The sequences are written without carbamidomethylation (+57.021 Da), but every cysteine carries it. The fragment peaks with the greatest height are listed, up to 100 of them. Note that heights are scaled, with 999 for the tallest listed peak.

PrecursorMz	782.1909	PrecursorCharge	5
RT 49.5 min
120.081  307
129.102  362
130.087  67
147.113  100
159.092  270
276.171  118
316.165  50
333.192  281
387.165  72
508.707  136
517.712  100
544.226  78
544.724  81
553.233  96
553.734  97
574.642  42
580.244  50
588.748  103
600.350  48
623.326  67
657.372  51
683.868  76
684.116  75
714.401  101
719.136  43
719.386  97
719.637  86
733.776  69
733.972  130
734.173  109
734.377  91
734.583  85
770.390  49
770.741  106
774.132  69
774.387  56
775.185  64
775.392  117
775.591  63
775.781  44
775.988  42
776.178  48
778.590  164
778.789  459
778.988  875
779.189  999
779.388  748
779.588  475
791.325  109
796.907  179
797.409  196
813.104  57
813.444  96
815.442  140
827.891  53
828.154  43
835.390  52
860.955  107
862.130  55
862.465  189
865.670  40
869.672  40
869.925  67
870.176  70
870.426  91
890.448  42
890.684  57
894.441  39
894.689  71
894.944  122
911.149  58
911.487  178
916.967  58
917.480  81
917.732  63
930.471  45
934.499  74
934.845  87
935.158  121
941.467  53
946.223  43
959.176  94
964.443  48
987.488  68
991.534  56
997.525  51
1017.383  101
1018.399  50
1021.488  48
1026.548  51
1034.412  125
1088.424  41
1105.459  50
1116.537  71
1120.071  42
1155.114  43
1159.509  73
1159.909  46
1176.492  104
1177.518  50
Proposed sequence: QDFREDQDAAFFKAWAIFKGKYKEGDTGGPAVWK [99%]
Modified residues: none | Elemental formula: C182H260N46O51 | Calculated mass: 3905.9166 Da | Matched intensity: 66% | Organism: Homo sapiens | Stretches of unproven order: Q1-D6, Q7-D8, A16-I17, G20-K23, P30-V32
Fragment annotation: 779.189 precursor-NH3^5 M+2, 778.988 precursor-NH3^5 M+1, 779.388 precursor-NH3^5 M+3, 778.789 precursor-NH3^5, 129.102 y1-H2O, 120.081 imm. F, 333.192 y2, 159.092 imm. W, 797.409 y15++ M+1, 796.907 y15++, 911.487 y24+++ M+1, 778.590 precursor-H2O^5, 815.442 y8, 508.707 b8-H2O++, 1034.412 b8, 791.325 b6, 860.955 y16++, 1176.492 b10, 588.748 b10++, 714.401 y7, 1017.383 b8-NH3, 517.712 b8++, 147.113 y1, 553.734 b9++ M+1, 553.233 b9++, 813.444 y22+++ M+1, 934.845 y25+++, 544.724 b9-NH3++, 544.226 b9-H2O++, 934.499 y17++, 387.165 b6-H2O++, 1116.537 y11, 987.488 y10, 130.087 y1-NH3, 623.326 y17+++, 911.149 y24+++, 813.104 y22+++, 862.130 y23+++, 835.390 b14++, 1026.548 y19++, 657.372 y6, 580.244 b10-NH3++, 1105.459 b9, 316.165 y2-NH3, 600.350 y5, 930.471 y9, 1155.114 y21++, 1088.424 b9-NH3

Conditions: Biological source: Homo sapiens. The protein sample was treated with trypsin for digestion. Peptide fragmentation: HCD.